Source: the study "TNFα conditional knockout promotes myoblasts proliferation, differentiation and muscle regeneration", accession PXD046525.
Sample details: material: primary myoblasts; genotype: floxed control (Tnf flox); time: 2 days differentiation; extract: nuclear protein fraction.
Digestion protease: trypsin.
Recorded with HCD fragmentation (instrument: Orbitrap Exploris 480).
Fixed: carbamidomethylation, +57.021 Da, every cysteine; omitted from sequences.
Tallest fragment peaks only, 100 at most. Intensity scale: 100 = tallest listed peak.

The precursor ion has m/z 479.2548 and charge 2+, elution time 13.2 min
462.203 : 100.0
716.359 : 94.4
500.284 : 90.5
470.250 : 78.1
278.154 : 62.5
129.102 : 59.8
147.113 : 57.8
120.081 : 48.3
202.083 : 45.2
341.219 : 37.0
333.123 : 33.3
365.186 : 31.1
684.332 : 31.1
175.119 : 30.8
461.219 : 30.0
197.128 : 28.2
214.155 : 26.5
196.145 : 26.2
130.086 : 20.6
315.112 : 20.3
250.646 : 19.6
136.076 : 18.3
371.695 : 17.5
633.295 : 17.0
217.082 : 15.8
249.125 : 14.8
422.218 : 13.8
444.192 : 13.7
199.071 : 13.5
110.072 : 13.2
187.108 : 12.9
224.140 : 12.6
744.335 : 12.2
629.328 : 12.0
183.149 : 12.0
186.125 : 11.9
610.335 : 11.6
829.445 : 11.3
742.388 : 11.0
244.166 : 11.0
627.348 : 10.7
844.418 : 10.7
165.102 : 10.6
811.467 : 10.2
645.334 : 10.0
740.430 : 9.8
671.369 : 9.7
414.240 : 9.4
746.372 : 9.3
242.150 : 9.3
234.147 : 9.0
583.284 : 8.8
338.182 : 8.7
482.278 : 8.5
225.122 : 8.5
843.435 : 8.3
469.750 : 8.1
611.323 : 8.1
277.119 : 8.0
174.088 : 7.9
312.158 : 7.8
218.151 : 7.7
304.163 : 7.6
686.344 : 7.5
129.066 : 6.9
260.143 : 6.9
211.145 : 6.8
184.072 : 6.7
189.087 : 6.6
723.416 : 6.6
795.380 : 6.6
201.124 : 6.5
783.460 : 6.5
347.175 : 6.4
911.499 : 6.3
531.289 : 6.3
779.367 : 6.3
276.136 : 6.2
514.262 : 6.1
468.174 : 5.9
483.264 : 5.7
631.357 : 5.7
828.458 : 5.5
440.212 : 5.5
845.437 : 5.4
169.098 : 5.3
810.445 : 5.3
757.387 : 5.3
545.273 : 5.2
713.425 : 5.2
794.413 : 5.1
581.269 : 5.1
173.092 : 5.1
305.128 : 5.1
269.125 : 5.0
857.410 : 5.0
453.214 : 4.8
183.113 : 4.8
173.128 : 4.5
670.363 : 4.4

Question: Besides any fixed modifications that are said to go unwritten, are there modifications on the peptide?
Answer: The answer is no.

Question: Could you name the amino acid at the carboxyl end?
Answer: That is arginine (R).

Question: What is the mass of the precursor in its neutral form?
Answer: Using (m/z − 1.00728) × 2, the mass is 956.495 Da.

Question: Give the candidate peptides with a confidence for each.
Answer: {"QLSEPVER": "99%"}

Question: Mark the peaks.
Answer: {"175.119": "y1", "304.163": "y2", "500.284": "y4", "250.646": "y4^2", "629.328": "y5", "716.359": "y6", "829.445": "y7", "242.150": "b2", "482.278": "y4-H2O", "224.140": "b2-H2O", "225.122": "b2-NH3", "312.158": "b3-NH3", "440.212": "b4-H2O", "214.155": "a2", "470.250": "precursor-H2O^2"}

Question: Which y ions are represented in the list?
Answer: y1, y2, y4, y5, y6 and y7.